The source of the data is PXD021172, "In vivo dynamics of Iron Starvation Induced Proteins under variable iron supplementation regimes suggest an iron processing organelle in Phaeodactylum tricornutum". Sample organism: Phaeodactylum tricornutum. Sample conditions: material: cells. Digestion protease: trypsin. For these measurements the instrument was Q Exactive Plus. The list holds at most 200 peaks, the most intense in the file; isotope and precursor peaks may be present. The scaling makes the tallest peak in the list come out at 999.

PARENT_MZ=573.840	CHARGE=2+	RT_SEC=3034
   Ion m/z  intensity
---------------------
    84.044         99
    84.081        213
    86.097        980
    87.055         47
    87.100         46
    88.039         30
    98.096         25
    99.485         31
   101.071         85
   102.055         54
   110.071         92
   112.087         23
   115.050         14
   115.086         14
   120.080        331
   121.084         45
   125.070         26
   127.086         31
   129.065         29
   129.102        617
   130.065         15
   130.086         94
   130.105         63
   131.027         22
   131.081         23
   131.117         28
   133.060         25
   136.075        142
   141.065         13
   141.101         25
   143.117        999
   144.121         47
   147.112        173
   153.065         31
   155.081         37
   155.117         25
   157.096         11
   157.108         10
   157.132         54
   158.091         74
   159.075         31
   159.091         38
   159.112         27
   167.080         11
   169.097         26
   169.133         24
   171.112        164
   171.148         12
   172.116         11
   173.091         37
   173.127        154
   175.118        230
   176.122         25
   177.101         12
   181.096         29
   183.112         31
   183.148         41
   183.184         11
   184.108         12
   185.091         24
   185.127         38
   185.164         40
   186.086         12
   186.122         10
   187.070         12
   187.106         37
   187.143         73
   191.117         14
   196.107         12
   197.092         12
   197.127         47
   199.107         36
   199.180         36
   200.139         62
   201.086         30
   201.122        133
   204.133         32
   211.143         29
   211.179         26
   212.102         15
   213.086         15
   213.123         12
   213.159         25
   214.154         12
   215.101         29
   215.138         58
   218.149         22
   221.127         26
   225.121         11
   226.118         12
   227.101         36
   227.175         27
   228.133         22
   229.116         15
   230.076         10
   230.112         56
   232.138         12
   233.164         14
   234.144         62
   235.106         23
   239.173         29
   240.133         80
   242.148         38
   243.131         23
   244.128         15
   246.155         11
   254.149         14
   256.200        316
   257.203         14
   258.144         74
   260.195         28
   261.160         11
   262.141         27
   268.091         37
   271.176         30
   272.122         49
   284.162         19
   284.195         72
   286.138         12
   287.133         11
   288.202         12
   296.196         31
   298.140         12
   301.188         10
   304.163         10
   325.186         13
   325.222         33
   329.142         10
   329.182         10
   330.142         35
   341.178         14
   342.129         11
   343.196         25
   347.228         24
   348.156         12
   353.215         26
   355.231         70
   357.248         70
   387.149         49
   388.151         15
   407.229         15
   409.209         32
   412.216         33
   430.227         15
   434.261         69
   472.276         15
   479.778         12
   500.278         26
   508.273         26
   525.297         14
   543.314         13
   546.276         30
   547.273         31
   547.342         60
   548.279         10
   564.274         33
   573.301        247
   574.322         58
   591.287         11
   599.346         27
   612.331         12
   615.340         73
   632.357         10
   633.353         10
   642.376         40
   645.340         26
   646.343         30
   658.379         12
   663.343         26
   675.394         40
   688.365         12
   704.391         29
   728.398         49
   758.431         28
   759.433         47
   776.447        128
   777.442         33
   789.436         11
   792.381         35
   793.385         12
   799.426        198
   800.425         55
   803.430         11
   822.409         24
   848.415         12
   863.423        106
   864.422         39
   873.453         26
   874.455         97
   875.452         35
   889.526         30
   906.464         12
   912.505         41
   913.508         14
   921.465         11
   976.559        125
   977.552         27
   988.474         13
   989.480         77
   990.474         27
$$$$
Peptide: GISLTQLSLSK (0.99)
Modified residues: none; Chemical formula: C50H91N13O17; Monoisotopic mass: 1145.6656 Da; Intensity explained: 41%; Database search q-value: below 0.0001; Source protein: Gelsolin-like domain-containing protein (PTTT1_LOCUS46914, A0A8J9TCT6); Location: 41-51; Organism: Phaeodactylum tricornutum; Neutral mass: 1145.665 Da; Stretches of unproven order: G1-I2
Explained peaks:
84.044 imm. Q-NH3
84.081 imm. K-NH3
86.097 imm. L/I
87.100 imm. L/I M+1
101.071 imm. Q
129.102 y_1-H2O
130.086 y_1-NH3
130.105 y_1-H2O M+1
143.117 a_2
144.121 a_2 M+1
147.112 y_1
171.112 b_2
172.116 b_2 M+1
234.144 y_2
240.133 b_3-H2O
258.144 b_3
325.186 internal LTQ-H2O
329.182 internal QLS
343.196 internal LTQ
347.228 y_3
353.215 b_4-H2O
430.227 internal SLTQ
434.261 y_4
472.276 b_5
479.778 y_9-H2O^2
547.342 y_5
658.379 y_6-NH3
675.394 y_6
758.431 y_7-H2O
776.447 y_7
889.526 y_8
976.559 y_9